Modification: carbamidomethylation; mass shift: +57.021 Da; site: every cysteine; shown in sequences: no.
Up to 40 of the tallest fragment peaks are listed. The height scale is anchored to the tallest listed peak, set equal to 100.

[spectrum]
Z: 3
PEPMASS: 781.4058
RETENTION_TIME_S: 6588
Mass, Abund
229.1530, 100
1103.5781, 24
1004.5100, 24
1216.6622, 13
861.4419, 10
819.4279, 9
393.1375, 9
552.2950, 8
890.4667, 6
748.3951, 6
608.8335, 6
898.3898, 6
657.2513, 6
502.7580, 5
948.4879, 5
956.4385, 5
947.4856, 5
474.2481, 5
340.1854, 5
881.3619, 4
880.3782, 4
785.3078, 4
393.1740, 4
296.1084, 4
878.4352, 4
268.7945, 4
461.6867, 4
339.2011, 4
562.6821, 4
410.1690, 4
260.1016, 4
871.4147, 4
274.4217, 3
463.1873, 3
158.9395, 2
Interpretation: TPHLDALAAGGVLLDNYYTQPL - 0.90
Formula: C107H164N26O33; Monoisotopic mass: 2341.1954 Da; Share of listed intensity explained: 78%; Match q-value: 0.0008; Termini: one end was not made by the enzyme; Residues the ladder does not order: T1-L7, L14-Y17, Y18-Q20, P21-L22
Interpreted peaks: 229.1530 y2 | 748.3951 b7 | 819.4279 b8 | 890.4667 b9 | 947.4856 b10 | 474.2481 b10^2+ | 1004.5100 b11 | 502.7580 b11^2+ | 1103.5781 b12 | 552.2950 b12^2+ | 1216.6622 b13 | 608.8335 b13^2+ | 861.4419 b17^2+ | 339.2011 y3-H2O | 340.1854 y3-NH3 | 393.1375 internal-DNY | 393.1740 internal-YTQ | 948.4879 b10 isotope

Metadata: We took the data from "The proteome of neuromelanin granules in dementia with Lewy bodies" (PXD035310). Sample organism: Homo sapiens. For digestion, trypsin was used. Fragment spectra were generated by HCD and measured on Orbitrap Fusion Lumos.